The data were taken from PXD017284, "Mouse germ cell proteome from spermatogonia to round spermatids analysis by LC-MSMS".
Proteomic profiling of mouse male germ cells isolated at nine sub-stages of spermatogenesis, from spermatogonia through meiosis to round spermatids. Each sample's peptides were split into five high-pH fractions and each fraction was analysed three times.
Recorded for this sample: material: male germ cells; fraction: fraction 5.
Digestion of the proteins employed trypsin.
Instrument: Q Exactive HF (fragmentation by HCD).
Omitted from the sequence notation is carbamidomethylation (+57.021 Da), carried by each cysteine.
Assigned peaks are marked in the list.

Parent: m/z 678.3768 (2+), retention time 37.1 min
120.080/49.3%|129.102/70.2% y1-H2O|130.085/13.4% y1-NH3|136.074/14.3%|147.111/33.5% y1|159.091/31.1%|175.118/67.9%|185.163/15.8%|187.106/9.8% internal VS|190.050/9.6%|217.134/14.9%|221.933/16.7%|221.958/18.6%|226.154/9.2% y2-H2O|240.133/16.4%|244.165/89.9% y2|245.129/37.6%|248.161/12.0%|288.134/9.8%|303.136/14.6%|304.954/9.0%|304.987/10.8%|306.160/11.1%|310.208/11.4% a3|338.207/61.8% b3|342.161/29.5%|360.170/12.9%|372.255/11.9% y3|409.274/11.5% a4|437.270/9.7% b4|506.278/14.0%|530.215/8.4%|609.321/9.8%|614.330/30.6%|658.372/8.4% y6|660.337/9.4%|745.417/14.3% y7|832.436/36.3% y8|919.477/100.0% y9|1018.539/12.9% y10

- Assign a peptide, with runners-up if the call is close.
  [Gln->pyro-Glu]-QLLVSSSGTQKPK, near certain, 99%

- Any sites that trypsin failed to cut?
  Zero.

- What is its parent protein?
  Nucleolar protein 8 (Nol8, Q3UHX0), residues 269 to 281.

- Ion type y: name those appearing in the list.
  y1, y2, y3, y6, y7, y8, y9 and y10.

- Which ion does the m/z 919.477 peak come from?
  The ion y9 accounts for m/z 919.477: the last 9 residues (SSSGTQKPK), charge 1+.